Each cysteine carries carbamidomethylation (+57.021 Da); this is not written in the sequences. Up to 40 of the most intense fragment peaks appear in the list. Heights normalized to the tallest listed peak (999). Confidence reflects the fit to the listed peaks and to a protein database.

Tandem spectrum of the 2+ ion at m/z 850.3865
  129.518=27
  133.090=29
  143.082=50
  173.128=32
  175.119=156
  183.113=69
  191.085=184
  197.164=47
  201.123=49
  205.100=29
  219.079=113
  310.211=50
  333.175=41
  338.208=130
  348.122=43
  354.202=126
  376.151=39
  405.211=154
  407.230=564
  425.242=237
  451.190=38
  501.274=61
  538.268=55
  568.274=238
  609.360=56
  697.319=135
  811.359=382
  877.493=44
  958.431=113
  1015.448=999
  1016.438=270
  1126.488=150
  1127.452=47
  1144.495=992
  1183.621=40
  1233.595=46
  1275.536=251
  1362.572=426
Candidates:
1) (pyro)-QLISMEGFNEYTER: 99%
Mods: cyclisation to pyroglutamate on the N-terminus
Chemical formula: C74H110N18O26S
Precursor error: +1.5 ppm
Explained intensity: 85%
Backbone bonds with an ion: 10 of 13
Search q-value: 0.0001
Measured neutral mass: 1698.758 Da
Order taken from the database: Q1-I3, T12-E13
Matched peaks: y1 = 175.119; y3 = 405.211; y4 = 568.274; y5 = 697.319; y6 = 811.359; y7 = 958.431; y8 = 1015.448; y9 = 1144.495; y10 = 1275.536; y11 = 1362.572; b3 = 338.208; b4 = 425.242; y9-H2O = 1126.488; b4-H2O = 407.230; b5-H2O = 538.268; a3 = 310.211; int(IS-CO) = 173.128; int(IS-H2O) = 183.113; int(SM-CO) = 191.085; int(IS) = 201.123; int(GF) = 205.100; int(SM) = 219.079; int(SME) = 348.122

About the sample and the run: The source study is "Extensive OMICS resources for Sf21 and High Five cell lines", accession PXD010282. Organisms in this study: Spodoptera frugiperda and Trichoplusia ni. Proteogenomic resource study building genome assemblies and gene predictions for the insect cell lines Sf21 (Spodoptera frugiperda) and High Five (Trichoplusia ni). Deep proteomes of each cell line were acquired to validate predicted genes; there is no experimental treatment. The sample: strain: High Five; material: cells; extract: tryptic peptides, high pH reversed-phase prefractionated; method: MaxQuant Andromeda peak list, HCD FTMS. Proteins were digested with trypsin. Where isotope peaks gave a fragment's charge, it was converted to its singly charged m/z.